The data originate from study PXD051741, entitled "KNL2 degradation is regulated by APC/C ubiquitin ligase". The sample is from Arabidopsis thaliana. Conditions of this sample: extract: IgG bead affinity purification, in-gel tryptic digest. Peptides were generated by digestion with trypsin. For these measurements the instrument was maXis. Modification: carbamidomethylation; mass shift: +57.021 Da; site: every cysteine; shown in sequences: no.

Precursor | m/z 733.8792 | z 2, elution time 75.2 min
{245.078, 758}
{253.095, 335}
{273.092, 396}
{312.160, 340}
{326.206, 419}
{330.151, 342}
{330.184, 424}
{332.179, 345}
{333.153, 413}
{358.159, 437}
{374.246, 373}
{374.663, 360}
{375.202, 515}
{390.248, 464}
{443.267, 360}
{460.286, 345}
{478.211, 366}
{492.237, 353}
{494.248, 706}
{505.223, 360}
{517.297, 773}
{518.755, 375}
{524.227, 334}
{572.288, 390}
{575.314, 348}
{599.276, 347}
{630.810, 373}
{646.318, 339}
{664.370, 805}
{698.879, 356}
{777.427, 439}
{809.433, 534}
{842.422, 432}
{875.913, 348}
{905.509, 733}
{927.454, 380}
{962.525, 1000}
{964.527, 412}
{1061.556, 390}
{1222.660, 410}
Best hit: DELFGQLFGALEK
Chance of being right: 99%
PTMs: none | Elemental formula: C68H103N15O21 | Explained intensity: 34% | Bonds covered: 7 of 12 | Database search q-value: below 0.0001 | Residues whose order the peaks leave open: D1-E2, Q6-L7, A10-K13
Annotation:
{245.078, 758} b2+
{253.095, 335} n/a
{273.092, 396} n/a
{312.160, 340} n/a
{326.206, 419} n/a
{330.151, 342} n/a
{330.184, 424} n/a
{332.179, 345} n/a
{333.153, 413} FGQ internal
{358.159, 437} b3+
{374.246, 373} n/a
{374.663, 360} n/a
{375.202, 515} n/a
{390.248, 464} n/a
{443.267, 360} n/a
{460.286, 345} y4+
{478.211, 366} n/a
{492.237, 353} n/a
{494.248, 706} n/a
{505.223, 360} b4+
{517.297, 773} y5+
{518.755, 375} n/a
{524.227, 334} n/a
{572.288, 390} n/a
{575.314, 348} n/a
{599.276, 347} n/a
{630.810, 373} n/a
{646.318, 339} n/a
{664.370, 805} y6+
{698.879, 356} n/a
{777.427, 439} n/a
{809.433, 534} n/a
{842.422, 432} n/a
{875.913, 348} n/a
{905.509, 733} y8+
{927.454, 380} n/a
{962.525, 1000} y9+
{964.527, 412} n/a
{1061.556, 390} n/a
{1222.660, 410} y11+